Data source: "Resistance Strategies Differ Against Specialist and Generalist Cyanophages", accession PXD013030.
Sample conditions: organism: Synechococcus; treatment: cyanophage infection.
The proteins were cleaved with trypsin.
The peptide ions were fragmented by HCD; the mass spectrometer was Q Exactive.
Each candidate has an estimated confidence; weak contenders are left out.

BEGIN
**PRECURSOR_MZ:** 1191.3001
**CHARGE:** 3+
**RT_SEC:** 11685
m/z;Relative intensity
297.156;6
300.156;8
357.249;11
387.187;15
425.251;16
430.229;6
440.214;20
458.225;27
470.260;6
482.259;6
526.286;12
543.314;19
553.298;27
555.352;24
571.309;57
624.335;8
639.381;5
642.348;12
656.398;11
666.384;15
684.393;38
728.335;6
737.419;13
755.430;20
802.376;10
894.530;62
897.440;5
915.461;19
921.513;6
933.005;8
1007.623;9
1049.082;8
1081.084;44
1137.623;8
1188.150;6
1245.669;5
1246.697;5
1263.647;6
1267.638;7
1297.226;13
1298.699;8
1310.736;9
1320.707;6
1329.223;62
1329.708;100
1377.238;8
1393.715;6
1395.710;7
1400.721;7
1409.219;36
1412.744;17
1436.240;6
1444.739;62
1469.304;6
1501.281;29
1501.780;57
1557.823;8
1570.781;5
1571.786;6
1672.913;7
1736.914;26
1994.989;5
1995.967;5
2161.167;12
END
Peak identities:
int(PAQ)	297.156
int(LDA)	300.156
y3	357.249
b4	387.187
int(PAQK)	425.251
a5	430.229
b5-H2O	440.214
b5	458.225
a6	543.314
b6-H2O	553.298
y5	555.352
b6	571.309
a7	656.398
b7-H2O	666.384
b7	684.393
b8-H2O	737.419
b8	755.430
y8	894.530
b9-H2O	897.440
b9	915.461
y17 2+	933.005
y9	1007.623
y20-CH4SO 2+	1049.082
y20 2+	1081.084
y21 2+	1137.623
y22 2+	1188.150
y12	1310.736
y25-NH3 2+	1320.707
y25 2+	1329.223
y26-CH4SO 2+	1377.238
b14-H2O	1393.715
y26-NH3 2+	1400.721
y26 2+	1409.219
b28-NH3 2+	1436.240
b28 2+	1444.739
y28 2+	1501.281
y28 2+ 13C	1501.780
y16-CH4SO	1672.913
y16	1736.914
y20	2161.167
Plausible peptides:
1. TGLDALIAC[+57.0215]PANTLPAQKPEAEGM[+15.9949]VIPIEPTPLK, probability 99%
Chemical formula: C158H263N39O50S2 | Calculated monoisotopic mass: 3570.8677 Da | Mass error: +3.0 ppm | Cleavages seen: 17 of 33